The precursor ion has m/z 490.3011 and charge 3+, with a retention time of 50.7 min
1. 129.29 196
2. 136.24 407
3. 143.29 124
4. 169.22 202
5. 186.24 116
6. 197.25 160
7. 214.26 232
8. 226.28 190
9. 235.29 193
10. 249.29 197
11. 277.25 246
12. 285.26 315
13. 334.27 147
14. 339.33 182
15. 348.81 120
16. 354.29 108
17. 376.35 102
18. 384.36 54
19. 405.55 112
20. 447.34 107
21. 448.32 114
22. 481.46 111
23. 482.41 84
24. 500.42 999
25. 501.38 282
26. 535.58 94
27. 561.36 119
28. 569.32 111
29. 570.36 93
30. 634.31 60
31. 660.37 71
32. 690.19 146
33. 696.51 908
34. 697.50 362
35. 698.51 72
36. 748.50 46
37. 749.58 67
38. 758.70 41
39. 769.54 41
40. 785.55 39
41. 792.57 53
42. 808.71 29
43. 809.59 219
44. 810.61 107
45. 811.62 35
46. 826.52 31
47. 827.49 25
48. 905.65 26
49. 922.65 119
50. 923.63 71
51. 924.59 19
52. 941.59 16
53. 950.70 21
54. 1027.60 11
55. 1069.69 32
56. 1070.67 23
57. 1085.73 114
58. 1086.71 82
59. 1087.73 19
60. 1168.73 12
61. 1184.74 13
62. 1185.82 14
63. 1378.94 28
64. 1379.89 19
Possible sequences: {"VNAVYLLPVPKQK": "99%"}
Mods: none | Share of listed intensity explained: 60% | Bonds covered: 7 of 12 | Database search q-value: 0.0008 | Neutral mass: 1467.881 Da | Residues the ladder does not order: V1-N2, P8-V9, P10-K13
Peak annotations: 136.24 is Imm-Y | 143.29 is b(3)++ | 186.24 is a(2) | 197.25 is b(2)-NH3 | 214.26 is b(2) | 285.26 is b(3) | 348.81 is y(6)++ | 384.36 is b(4) | 405.55 is y(7)++ | 500.42 is y(4) | 501.38 is y(4) isotope | 660.37 is b(6) | 696.51 is y(6) | 697.50 is y(6) isotope | 792.57 is y(7)-NH3 | 809.59 is y(7) | 810.61 is y(7) isotope | 905.65 is y(8)-NH3 | 922.65 is y(8) | 923.63 is y(8) isotope | 1085.73 is y(9) | 1086.71 is y(9) isotope | 1184.74 is y(10)

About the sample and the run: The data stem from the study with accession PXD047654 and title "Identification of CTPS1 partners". Organism(s): Homo sapiens. Sample conditions: strain: HEK293T; material: cells; extract: GFP-Trap immunoprecipitate, on-bead tryptic digest. Digestion was done with trypsin. Fragmentation: HCD; instrument: Orbitrap Fusion. MS2 resolution: low (0.5 m/z tolerance).